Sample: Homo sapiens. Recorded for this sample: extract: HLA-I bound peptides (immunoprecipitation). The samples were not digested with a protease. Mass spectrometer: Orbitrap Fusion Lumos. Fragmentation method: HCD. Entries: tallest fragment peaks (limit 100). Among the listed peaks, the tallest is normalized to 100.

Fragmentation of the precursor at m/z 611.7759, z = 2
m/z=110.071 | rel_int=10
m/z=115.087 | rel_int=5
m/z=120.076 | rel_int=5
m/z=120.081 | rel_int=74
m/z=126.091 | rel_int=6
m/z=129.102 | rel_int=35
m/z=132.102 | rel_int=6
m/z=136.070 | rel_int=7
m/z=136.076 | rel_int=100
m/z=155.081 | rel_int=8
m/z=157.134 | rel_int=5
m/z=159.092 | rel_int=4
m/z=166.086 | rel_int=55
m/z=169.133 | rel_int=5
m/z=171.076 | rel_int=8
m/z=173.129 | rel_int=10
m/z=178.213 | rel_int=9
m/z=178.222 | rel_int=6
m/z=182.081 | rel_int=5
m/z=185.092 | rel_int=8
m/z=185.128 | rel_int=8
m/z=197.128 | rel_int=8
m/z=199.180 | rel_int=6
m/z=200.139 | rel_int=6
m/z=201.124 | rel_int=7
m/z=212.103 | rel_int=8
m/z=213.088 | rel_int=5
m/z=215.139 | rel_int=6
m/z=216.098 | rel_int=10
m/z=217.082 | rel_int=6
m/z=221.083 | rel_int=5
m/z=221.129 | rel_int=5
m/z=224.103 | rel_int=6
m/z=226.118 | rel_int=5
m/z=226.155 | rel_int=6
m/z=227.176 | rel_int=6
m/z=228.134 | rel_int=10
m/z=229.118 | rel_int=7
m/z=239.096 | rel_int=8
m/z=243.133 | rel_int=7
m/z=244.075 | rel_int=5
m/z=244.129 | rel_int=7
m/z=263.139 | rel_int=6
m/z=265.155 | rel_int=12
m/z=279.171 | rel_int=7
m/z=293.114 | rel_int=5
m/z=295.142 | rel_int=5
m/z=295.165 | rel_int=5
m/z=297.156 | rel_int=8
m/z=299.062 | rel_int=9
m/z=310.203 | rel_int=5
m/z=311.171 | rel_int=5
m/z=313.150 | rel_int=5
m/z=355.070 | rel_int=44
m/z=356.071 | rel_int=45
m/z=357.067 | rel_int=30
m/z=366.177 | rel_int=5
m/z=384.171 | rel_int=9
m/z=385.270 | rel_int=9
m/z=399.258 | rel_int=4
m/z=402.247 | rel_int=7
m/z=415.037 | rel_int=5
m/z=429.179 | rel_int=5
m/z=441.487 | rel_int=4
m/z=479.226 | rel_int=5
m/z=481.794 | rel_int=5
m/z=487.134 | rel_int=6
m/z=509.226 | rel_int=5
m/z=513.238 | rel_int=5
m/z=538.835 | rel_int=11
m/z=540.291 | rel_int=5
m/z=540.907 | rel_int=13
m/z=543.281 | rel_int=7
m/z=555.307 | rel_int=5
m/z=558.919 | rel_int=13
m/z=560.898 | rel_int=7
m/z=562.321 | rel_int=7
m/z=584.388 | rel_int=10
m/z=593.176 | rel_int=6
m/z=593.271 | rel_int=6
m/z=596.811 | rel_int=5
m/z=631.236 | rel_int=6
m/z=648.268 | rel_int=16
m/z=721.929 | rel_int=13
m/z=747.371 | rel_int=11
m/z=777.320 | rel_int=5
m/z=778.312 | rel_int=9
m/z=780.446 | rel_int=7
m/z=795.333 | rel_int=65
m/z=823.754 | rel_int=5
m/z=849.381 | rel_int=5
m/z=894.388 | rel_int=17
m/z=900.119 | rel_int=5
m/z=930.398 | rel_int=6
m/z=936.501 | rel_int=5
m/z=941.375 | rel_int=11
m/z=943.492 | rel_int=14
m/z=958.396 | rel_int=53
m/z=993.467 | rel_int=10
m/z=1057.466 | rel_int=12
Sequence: KEM(+15.99)ENFYVF (0.98)
Modifications: oxidation on M3
Calculated mass: 1221.5376 Da
Cleavages seen: 4 of 8
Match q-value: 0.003
Species: Homo sapiens
Observed mass: 1221.537 Da
Assignments:
- 120.081: imm(F)
- 136.076: imm(Y)
- 166.086: y1
- 265.155: y2
- 631.236: b5-NH3
- 648.268: b5
- 777.320: b6-H2O
- 778.312: b6-NH3
- 795.333: b6
- 930.398: a7
- 941.375: b7-NH3
- 958.396: b7
- 993.467: b8-CH4SO
- 1057.466: b8